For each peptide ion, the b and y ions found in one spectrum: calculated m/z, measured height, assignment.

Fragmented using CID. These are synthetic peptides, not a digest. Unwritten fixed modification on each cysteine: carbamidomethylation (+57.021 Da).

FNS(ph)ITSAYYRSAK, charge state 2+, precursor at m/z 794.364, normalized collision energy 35
	262.119 | 0.090 (b2)
	305.182 | 0.110 (y3)
	429.117 | 0.250 (b3)
	461.283 | 0.070 (y4)
	473.243 | 0.040 (y8^2+)
	542.201 | 0.370 (b4)
	580.309 | 0.130 (y10^2+)
	624.346 | 0.710 (y5)
	663.808 | 0.750 (y11^2+)
	685.792 | 1.000 (b11^2+)
	720.830 | 0.360 (y12^2+)
	721.311 | 0.190 (b12^2+)
	730.281 | 0.970 (b6)
	787.410 | 0.520 (y6)
	858.447 | 0.240 (y7)
	945.479 | 0.430 (y8)
	964.381 | 0.020 (b8)
	1046.526 | 0.850 (y9)
	1159.611 | 0.430 (y10)
	1283.546 | 0.010 (b10)
	1326.609 | 0.080 (y11)
	1370.578 | 0.040 (b11)
	1441.615 | 0.130 (b12)

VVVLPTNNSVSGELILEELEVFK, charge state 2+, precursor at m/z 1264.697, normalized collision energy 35
	411.297 | 0.020 (b4)
	522.292 | 0.020 (y4)
	635.376 | 0.020 (y5)
	764.419 | 0.050 (y6)
	837.483 | 0.010 (b8)
	893.461 | 0.100 (y7)
	924.515 | 0.010 (b9)
	1006.546 | 0.230 (y8)
	1023.583 | 0.040 (b10)
	1059.552 | 1.000 (y19^2+)
	1110.615 | 0.020 (b11)
	1116.094 | 0.680 (y20^2+)
	1119.630 | 0.090 (y9)
	1165.628 | 0.090 (y21^2+)
	1232.714 | 0.090 (y10)
	1296.679 | 0.020 (b13)
	1361.756 | 0.030 (y11)
	1409.763 | 0.020 (b14)
	1418.778 | 0.140 (y12)
	1505.810 | 0.360 (y13)
	1522.848 | 0.060 (b15)
	1604.878 | 0.080 (y14)
	1635.932 | 0.020 (b16)
	1691.910 | 0.100 (y15)
	1764.974 | 0.020 (b17)
	1805.953 | 0.060 (y16)
	1919.996 | 0.020 (y17)

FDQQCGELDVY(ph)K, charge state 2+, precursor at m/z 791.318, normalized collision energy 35
	263.103 | 0.080 (b2)
	390.142 | 0.820 (y2)
	391.161 | 0.240 (b3)
	452.197 | 0.040 (y7^2+)
	489.211 | 0.420 (y3)
	519.220 | 0.230 (b4)
	532.212 | 0.180 (y8^2+)
	596.241 | 0.060 (y9^2+)
	604.238 | 0.670 (y4)
	660.271 | 0.840 (y10^2+)
	679.250 | 0.340 (b5)
	717.322 | 0.710 (y5)
	736.272 | 0.320 (b6)
	846.365 | 0.140 (y6)
	865.315 | 0.250 (b7)
	903.386 | 1.000 (y7)
	978.399 | 0.240 (b8)
	1063.417 | 0.730 (y8)
	1093.426 | 0.360 (b9)
	1191.475 | 0.060 (y9)
	1192.494 | 0.480 (b10)
	1319.534 | 0.020 (y10)
	1434.561 | 0.090 (y11)
	1435.524 | 0.180 (b11)

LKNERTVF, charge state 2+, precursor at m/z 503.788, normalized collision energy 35
	166.086 | 0.040 (y1)
	242.186 | 0.170 (b2)
	243.140 | 0.030 (b4^2+)
	265.155 | 0.020 (y2)
	321.190 | 0.010 (b5^2+)
	356.229 | 0.050 (b3)
	371.714 | 0.010 (b6^2+)
	421.248 | 1.000 (b7^2+)
	447.246 | 0.310 (y7^2+)
	485.272 | 0.050 (b4)
	522.303 | 0.090 (y4)
	641.373 | 0.040 (b5)
	651.346 | 0.110 (y5)
	742.421 | 0.030 (b6)
	765.389 | 0.980 (y6)
	841.489 | 0.090 (b7)

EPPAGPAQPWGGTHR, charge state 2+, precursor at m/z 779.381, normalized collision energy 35
	312.178 | 0.020 (y2)
	395.193 | 0.020 (b4)
	413.226 | 0.020 (y3)
	452.214 | 0.020 (b5)
	470.247 | 0.050 (y4)
	505.252 | 0.010 (y9^2+)
	527.268 | 0.140 (y5)
	553.778 | 0.120 (y10^2+)
	582.289 | 0.230 (y11^2+)
	620.304 | 0.030 (b7)
	666.334 | 0.350 (y13^2+)
	713.348 | 0.040 (y6)
	714.860 | 1.000 (y14^2+)
	748.362 | 0.160 (b8)
	810.401 | 0.770 (y7)
	938.459 | 0.110 (y8)
	1009.496 | 0.020 (y9)
	1031.495 | 0.020 (b10)
	1106.549 | 0.140 (y10)
	1163.570 | 0.090 (y11)
	1234.608 | 0.030 (y12)
	1331.660 | 0.060 (y13)
	1383.644 | 0.030 (b14)

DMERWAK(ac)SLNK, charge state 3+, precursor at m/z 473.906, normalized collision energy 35
	147.113 | 0.010 (y1)
	247.075 | 0.090 (b2)
	261.156 | 0.020 (y2)
	316.192 | 0.050 (y5^2+)
	351.711 | 0.030 (y6^2+)
	359.652 | 0.030 (b5^2+)
	374.240 | 0.030 (y3)
	376.117 | 0.030 (b3)
	395.171 | 0.100 (b6^2+)
	461.272 | 0.180 (y4)
	480.224 | 0.020 (b7^2+)
	522.801 | 0.110 (y8^2+)
	523.740 | 0.030 (b8^2+)
	532.218 | 0.020 (b4)
	580.282 | 0.020 (b9^2+)
	587.322 | 1.000 (y9^2+)
	631.377 | 0.130 (y5)
	637.303 | 0.030 (b10^2+)
	652.843 | 0.010 (y10^2+)
	702.414 | 0.040 (y6)
	718.298 | 0.020 (b5)
	789.335 | 0.020 (b6)

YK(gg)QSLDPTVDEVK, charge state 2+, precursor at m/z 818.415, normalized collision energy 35
	246.181 | 0.020 (y2)
	375.224 | 0.040 (y3)
	406.208 | 0.210 (b2)
	490.251 | 0.110 (y4)
	524.259 | 0.010 (b8^2+)
	534.267 | 0.240 (b3)
	589.319 | 0.050 (y5)
	621.299 | 0.060 (b4)
	631.307 | 0.020 (b10^2+)
	690.367 | 0.040 (y6)
	695.828 | 0.020 (b11^2+)
	734.383 | 0.290 (b5)
	736.883 | 0.120 (y12^2+)
	745.362 | 0.030 (b12^2+)
	787.420 | 1.000 (y7)
	849.410 | 0.490 (b6)
	902.447 | 0.480 (y8)
	1015.531 | 0.120 (y9)
	1047.510 | 0.030 (b8)
	1102.563 | 0.420 (y10)
	1146.579 | 0.110 (b9)
	1230.621 | 0.290 (y11)
	1261.606 | 0.060 (b10)
	1390.649 | 0.060 (b11)
	1489.717 | 0.050 (b12)

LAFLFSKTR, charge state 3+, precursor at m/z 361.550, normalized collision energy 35
	185.128 | 0.090 (b2)
	319.685 | 0.010 (y5^2+)
	376.227 | 0.030 (y6^2+)
	449.761 | 1.000 (y7^2+)
	485.279 | 0.450 (y8^2+)
	638.362 | 0.010 (y5)

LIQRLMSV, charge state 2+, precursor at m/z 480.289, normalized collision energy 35
	205.118 | 0.510 (y2)
	227.175 | 0.290 (b2)
	336.159 | 0.110 (y3)
	355.234 | 0.060 (b3)
	367.205 | 0.050 (y6^2+)
	378.233 | 0.080 (b6^2+)
	421.749 | 0.440 (b7^2+)
	423.747 | 0.060 (y7^2+)
	449.243 | 0.050 (y4)
	511.335 | 0.070 (b4)
	605.344 | 0.130 (y5)
	624.419 | 0.190 (b5)
	733.403 | 1.000 (y6)
	755.460 | 0.970 (b6)
	842.492 | 0.150 (b7)
	846.487 | 0.020 (y7)